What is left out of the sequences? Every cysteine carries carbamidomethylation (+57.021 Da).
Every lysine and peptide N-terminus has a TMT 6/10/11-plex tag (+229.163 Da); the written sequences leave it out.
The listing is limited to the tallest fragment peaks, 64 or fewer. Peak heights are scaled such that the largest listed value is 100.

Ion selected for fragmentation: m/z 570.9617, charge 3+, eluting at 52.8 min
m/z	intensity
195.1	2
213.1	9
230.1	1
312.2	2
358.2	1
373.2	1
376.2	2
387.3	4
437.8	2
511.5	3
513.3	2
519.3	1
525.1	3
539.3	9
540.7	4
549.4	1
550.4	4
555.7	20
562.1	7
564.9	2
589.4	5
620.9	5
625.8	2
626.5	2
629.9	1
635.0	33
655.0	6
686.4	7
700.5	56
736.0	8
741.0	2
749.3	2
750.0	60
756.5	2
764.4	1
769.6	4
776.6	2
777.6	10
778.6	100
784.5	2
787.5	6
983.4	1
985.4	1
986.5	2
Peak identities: y2 +GH at 213.1; y3 +V at 312.2; b3^2+ +KGE at 387.3; b5^2+ +TF at 511.5; b7^2+ +SC at 635.0; b8^2+ +M at 700.5; b9^2+ +V at 750.0; b10^2+ +G at 778.6; y2-18 at 195.1; b7-18^2+ at 625.8; b10-18^2+ at 769.6
Sequence: KGETFSCMVGH - very strong
Modified residues: only the fixed ones
Error: -0.1 ppm
Share of listed intensity explained: 69%
Bonds covered: 6 of 10
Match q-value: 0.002
Order not fixed by the main ion series: K1-E3, T4-F5, S6-C7

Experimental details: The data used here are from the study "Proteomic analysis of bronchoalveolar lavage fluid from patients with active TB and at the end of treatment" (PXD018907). Biological source: Homo sapiens. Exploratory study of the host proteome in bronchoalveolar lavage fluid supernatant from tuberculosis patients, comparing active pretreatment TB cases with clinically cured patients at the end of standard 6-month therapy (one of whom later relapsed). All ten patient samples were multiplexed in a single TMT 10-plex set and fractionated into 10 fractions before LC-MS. Sample conditions: material: bronchoalveolar lavage fluid supernatant; mixed groups: active TB pretreatment and end of treatment in one TMT set; extract: albumin and IgG depleted, C18 StageTip fractionated peptides; fraction: fraction 6. Digestion protease: trypsin. Acquired on Orbitrap Fusion Lumos with CID. Fragment m/z values are accurate only to about 0.5.